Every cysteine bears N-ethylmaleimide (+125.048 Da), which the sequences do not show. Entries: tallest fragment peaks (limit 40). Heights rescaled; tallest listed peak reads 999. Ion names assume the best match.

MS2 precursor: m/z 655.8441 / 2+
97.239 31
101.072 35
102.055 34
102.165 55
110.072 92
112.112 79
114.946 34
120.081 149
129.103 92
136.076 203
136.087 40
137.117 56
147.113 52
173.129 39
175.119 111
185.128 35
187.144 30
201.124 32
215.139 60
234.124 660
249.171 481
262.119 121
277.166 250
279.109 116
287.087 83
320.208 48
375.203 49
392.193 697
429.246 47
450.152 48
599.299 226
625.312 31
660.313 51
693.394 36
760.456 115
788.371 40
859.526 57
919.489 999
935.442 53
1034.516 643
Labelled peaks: nothing assigned
Shortlist: no reliable match
Observed mass: 1309.674 Da

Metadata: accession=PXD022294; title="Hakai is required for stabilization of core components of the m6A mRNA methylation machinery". Sample species: Drosophila melanogaster. Conditions of this sample: strain: S2R+; material: cells; silac mix: Hakai knockdown (heavy) vs lacZ control knockdown (light), forward. Digestion enzyme: trypsin. Fragmentation: HCD; instrument: Q Exactive Plus.